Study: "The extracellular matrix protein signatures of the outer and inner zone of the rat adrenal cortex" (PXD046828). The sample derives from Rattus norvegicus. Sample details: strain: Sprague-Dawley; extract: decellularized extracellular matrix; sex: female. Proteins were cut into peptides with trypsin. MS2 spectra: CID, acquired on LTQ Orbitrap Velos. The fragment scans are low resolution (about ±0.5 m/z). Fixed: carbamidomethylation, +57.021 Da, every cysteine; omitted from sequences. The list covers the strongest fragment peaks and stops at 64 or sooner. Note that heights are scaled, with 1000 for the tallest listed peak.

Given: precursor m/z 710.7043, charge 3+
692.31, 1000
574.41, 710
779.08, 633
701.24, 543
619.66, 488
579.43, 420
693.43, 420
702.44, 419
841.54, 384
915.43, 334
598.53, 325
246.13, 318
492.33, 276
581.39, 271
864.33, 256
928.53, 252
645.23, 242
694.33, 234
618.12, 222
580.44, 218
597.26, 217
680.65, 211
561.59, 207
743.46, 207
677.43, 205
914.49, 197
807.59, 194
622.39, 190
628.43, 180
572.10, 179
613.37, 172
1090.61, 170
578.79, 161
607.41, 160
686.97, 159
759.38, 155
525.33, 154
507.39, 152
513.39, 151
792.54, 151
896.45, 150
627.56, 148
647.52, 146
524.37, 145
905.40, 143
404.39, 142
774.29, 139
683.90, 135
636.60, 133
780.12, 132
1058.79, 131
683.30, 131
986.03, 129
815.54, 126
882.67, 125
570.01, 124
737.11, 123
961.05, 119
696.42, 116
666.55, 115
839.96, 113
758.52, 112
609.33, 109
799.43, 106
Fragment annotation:
| m/z | ion |
|---|---|
| 246.13 | y(2)+ +AR |
| 404.39 | y(4)+ +TG |
| 574.41 | y(6)+ +GL |
| 645.23 | y(7)+ +A |
| 758.52 | y(8)+ +I |
| 815.54 | y(9)+ +G |
| 928.53 | y(10)+ +L |
| 513.39 | y(11)++ +P |
| 598.53 | y(13)++ +P[Oxidation]G |
| 524.37 | b(6)+ |
| 581.39 | b(7)+ +G |
| 686.97 | b(16)++ |
| 743.46 | b(17)++ +I |
| 779.08 | b(18)++ +A |
| 807.59 | b(19)++ +G |
| 914.49 | b(21)++ +LT |
| 774.29 | b(9)-NH3+ |
Call: GPP[Oxidation]GAQGPP[Oxidation]GSP[Oxidation]GPLGIAGLTGAR
Estimated confidence: 40%
Not ruled out: GP[Oxidation]P[Oxidation]GAQGPPGSP[Oxidation]GPLGIAGLTGAR, 15%; GPP[Oxidation]GAQGP[Oxidation]PGSP[Oxidation]GPLGIAGLTGAR, 10%
These differ only in where the modification sits.
Neutral mass: 2129.091 Da